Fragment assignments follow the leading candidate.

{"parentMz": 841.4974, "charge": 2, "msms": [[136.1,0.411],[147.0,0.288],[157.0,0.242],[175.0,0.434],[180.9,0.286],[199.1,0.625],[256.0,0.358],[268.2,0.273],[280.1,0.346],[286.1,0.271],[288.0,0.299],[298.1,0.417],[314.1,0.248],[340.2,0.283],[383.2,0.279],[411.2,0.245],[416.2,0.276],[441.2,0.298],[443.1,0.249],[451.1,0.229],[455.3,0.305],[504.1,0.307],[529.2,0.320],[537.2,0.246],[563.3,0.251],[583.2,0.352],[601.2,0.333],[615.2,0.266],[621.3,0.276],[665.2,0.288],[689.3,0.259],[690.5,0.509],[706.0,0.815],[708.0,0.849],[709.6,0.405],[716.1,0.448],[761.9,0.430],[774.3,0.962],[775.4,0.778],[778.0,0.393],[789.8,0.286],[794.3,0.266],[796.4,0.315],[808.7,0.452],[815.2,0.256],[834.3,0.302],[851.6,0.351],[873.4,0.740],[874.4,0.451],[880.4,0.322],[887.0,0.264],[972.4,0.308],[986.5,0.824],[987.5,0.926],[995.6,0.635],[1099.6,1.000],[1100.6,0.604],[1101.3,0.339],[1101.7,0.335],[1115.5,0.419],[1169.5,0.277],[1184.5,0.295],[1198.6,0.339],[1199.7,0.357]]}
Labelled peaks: 1099.6 y10+; 774.3 y7+; 986.5 y9+; 873.4 y8+; 1100.6 y10+ M+1; 874.4 y8+ M+1; 175.0 y1+; 583.2 b6+; 1198.6 y11+; 529.2 y4+; 288.0 y2+; 383.2 b4+; 416.2 y3+; 268.2 b3-H2O+; 286.1 b3+; 157.0 y1-H2O+
Leading candidate: GLDPTVILVSSAIQIR
Confidence: 99%
Alternatives: none found
Mods: none
Formula: C75H132N20O23
Error: +1.7 ppm
Bond coverage: 11 of 15
Protein's organism: Trichodesmium erythraeum
Neutral mass: 1680.980 Da
Order taken from the database: G1-D3, S10-A12

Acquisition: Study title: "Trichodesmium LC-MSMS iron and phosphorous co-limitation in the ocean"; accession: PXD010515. Taxon: Trichodesmium erythraeum IMS101. Recorded for this sample: strain: IMS101. Digestion protease: trypsin. The experiment used Orbitrap Fusion as its mass spectrometer. MS2 resolution: low (0.5 m/z tolerance).